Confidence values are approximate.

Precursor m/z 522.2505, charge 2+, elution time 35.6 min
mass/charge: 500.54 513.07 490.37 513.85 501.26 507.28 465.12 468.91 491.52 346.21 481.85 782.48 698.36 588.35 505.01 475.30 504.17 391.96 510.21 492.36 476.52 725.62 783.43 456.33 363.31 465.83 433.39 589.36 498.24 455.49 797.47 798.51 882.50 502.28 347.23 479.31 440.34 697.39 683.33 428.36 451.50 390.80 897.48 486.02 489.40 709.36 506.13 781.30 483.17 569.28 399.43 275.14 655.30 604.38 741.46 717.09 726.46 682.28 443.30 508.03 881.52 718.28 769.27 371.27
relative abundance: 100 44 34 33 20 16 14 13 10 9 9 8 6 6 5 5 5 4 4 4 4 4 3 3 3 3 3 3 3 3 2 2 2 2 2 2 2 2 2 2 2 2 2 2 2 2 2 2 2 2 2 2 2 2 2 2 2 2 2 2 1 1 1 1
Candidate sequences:
  (+43.01)-AM(+15.99)GHIEAGAK [fairly high, 85%]
Monoisotopic mass: 1042.4866 Da | Precursor error: -0.1 ppm | Matched intensity: 24% | Cleavages seen: 6 of 9 | Source protein: Glyceraldehyde-3-phosphate dehydrogenase 2 (gapB, O34425) | Residues: 106-115 | Precursor neutral mass: 1042.486 Da | Order not fixed by the main ion series: A7-K10
Annotation:
y4+	346.21
y7++	363.31
y8++	391.96
y9++	465.12
y5+	475.30
precursor-H2O++	513.07
y6+	588.35
y6+ isotope	589.36
b6+	698.36
y8+	782.48
y8+ isotope	783.43

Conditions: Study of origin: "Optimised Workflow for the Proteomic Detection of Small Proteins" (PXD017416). The biological material was derived from Bacillus subtilis subsp. subtilis str. 168. Enzyme: trypsin. Tandem mass spectra were obtained by CID. Fragments were measured at unit resolution, so match them within 0.5 m/z.